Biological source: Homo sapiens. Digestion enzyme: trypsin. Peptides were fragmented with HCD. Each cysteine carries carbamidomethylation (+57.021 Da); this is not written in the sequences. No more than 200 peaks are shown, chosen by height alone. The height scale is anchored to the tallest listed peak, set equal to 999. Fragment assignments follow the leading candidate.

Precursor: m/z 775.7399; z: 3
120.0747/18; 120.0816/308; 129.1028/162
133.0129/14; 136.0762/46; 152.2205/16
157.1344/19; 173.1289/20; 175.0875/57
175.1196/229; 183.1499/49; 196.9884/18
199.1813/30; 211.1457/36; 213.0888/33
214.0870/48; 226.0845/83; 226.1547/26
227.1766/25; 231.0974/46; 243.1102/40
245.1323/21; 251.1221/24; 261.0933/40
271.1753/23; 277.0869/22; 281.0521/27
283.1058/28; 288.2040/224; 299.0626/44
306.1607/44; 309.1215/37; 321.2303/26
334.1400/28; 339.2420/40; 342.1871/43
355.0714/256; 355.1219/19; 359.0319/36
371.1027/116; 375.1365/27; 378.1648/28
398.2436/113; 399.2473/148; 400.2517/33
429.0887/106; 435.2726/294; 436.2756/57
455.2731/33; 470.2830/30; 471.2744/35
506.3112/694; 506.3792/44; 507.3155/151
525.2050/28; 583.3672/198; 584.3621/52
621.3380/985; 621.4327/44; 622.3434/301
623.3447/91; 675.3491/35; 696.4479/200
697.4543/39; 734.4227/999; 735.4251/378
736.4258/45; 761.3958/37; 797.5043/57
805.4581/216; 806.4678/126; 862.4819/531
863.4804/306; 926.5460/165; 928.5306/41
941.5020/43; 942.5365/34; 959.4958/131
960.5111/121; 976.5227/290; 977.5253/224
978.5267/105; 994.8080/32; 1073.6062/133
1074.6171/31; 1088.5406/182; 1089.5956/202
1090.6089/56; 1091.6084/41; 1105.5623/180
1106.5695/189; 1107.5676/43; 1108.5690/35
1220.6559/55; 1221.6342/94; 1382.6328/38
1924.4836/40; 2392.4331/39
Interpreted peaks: 175.12 (y1 +R), 288.20 (y2 +L), 435.27 (y3 +F), 506.31 (y4 +A), 621.34 (y5 +D), 734.42 (y6 +L), 805.46 (y7 +A), 862.48 (y8 +G), 976.52 (y9 +N), 1105.56 (y10 +E), 226.15 (b2 +KP), 339.24 (b3 +I), 470.28 (b4 +M), 583.37 (b5 +I), 696.45 (b6 +I), 797.50 (b7 +T), 399.25 (b7 2+), 926.55 (b8 +E), 1073.61 (b9 +F), 1220.66 (b10 +M[+15.9949]), 675.35 (b11 2+ +E), 271.18 (y2-NH3), 959.50 (y9-NH3), 1088.54 (y10-NH3), 1382.63 (y12-NH3), 321.23 (b3-H2O), 183.15 (int PI-CO), 199.18 (int II-CO), 211.15 (int PI), 213.09 (int TE-H2O), 227.18 (int II), 231.10 (int TE), 243.11 (int NGA), 245.13 (int IM), 277.09 (int M[+15.9949]E), 334.14 (int DAF), 342.19 (int PIM), 378.16 (int TEF), 455.27 (int PIMI), 525.21 (int TEFM[+15.9949]), 120.08 (immonium F), 436.28 (y3 isotope), 507.32 (y4 isotope), 622.34 (y5 isotope), 623.34 (y5 2nd isotope), 697.45 (b6 isotope), 735.43 (y6 isotope), 736.43 (y6 2nd isotope), 806.47 (y7 isotope), 863.48 (y8 isotope), 977.53 (y9 isotope), 978.53 (y9 2nd isotope), 1074.62 (b9 isotope), 1106.57 (y10 isotope), 1107.57 (y10 2nd isotope), 1108.57 (y10 3rd isotope)
Likeliest peptide: KPIMIITEFM[+15.9949]ENGALDAFLR [0.99]
PTMs: oxidation on M10; Molecular formula: C105H169N25O30S2; Theoretical neutral mass: 2324.1909 Da; Matched intensity: 79%; Bonds covered: 18 of 19; Protein match: Ephrin type-A receptor 1 (EPHA1, P21709); Protein positions: 696-715